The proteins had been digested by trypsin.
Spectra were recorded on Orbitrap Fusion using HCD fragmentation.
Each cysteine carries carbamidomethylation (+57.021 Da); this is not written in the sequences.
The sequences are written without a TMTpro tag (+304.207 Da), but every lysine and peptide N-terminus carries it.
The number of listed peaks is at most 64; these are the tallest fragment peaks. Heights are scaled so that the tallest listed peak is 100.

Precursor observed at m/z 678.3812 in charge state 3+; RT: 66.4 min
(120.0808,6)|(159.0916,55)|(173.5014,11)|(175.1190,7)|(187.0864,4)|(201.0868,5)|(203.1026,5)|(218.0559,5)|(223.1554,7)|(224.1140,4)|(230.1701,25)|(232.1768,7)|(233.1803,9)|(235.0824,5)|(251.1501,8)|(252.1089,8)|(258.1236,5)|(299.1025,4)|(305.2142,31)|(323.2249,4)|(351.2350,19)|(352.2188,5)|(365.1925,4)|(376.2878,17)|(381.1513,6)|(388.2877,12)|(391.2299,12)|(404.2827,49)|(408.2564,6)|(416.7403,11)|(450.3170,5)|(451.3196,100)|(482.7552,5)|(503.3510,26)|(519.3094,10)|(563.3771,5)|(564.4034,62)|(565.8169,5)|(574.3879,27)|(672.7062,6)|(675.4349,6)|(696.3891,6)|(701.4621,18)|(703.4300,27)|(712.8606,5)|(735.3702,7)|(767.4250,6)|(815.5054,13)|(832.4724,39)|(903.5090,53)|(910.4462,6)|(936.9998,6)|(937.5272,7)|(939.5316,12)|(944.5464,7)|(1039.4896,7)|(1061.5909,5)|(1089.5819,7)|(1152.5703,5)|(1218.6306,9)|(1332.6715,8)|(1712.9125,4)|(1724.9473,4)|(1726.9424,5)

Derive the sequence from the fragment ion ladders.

The precursor's neutral mass is 2032.122 Da, given m/z 678.3812 and charge 3+.

y fragments, read from the C-terminus, starting with one water and one proton (19.018):
y1 451.3196: +432.3018 = K(+304.21)
y2 564.4034: +113.0838 = L/I
y3 701.4621: +137.0587 = H
y4 815.5054: +114.0433 = N
y5 944.5464: +129.0410 = E
Final y -> MH+: 1088.58 = a gap, not read here

b series from the N-terminal end, starting value H+ (1.007):
b1 404.2827: +403.2754 = V with the terminal +304.21
b2 503.3510: +99.0683 = V
b3 574.3879: +71.0369 = A
b4 703.4300: +129.0421 = E
b5 832.4724: +129.0424 = E
b6 903.5090: +71.0366 = A
b7 1089.5819: +186.0729 = W
b8 1218.6306: +129.0487 = E
b9 1332.6715: +114.0409 = N
Last b ion to whole peptide (MH+, less water): 682.45 = a gap, not read here

The match is the peptide VVAEEAWENHLK. Its calculated mass is 2032.124 Da. Caveat: nothing in these steps tells L from I.

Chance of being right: 0.99
Fragment annotation: Imm-W (159.09), int. AE (201.09), int. HL-CO (223.16), int. NH-CO (224.11), int. HL (251.15), int. NH (252.11), int. AW (258.12), cleaved tag (305.21), y3²⁺ (351.24), int. NHL (365.19), a1 (376.29), int. ENH (381.15), b1 (404.28), y4²⁺ (408.26), y1 (451.32), b2 (503.35), y2 (564.40), y6²⁺ (565.82), b3 (574.39), precursor-NH3³⁺ (672.71), a4 (675.43), y3 (701.46), b4 (703.43), b10²⁺ (735.37), y4 (815.51), b5 (832.47), b6 (903.51), y5 (944.55), a7 (1061.59), b7 (1089.58), b8 (1218.63), b9 (1332.67)